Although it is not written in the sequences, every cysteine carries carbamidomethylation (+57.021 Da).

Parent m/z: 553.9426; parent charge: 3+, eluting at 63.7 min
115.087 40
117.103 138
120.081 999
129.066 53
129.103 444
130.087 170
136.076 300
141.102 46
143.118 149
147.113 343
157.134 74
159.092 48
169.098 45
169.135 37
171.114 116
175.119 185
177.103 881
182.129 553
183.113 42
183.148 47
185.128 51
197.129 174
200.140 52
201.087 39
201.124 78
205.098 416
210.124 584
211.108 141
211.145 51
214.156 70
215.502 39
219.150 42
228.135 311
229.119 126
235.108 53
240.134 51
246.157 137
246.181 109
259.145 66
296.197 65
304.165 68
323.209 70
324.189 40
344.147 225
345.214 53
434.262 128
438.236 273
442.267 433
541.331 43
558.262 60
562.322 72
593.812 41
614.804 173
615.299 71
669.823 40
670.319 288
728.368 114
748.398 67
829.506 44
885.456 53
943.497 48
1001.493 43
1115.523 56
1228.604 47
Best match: GFVQIDDHWQTSVK (high, 99%)
Chemical formula: C75H110N20O23
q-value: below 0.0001
Source protein: Dihydrolipoyl dehydrogenase (Pden_0551, A1AZG9)
Protein's organism: Paracoccus denitrificans
Neutral mass: 1658.806 Da
Order taken from the database: G1-F2, T11-S12
What each peak is: 120.081 imm F; 129.103 y(1)-H2O; 130.087 y(1)-NH3; 147.113 y(1); 159.092 imm W; 177.103 a(2); 200.140 int(VQ-CO); 201.124 int(ID-CO); 205.098 b(2); 228.135 int(VQ); 229.119 int(ID); 246.181 y(2); 304.165 b(3); 344.147 int(IDD); 434.262 y(4); 558.262 y(9)++; 562.322 y(5); 614.804 y(10)++; 669.823 y(11)-H2O++; 670.319 y(11)-NH3++; 728.368 y(12)++; 748.398 y(6); 885.456 y(7); 1115.523 y(9); 1228.604 y(10)

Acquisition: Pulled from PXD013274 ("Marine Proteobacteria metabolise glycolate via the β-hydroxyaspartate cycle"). Derived from Paracoccus denitrificans PD1222. Conditions of this sample: strain: PD1222; material: cells; time: mid-exponential phase; extract: SDS lysate, tryptic peptides (SP3). The proteins underwent trypsin digestion. Instrument: Q Exactive.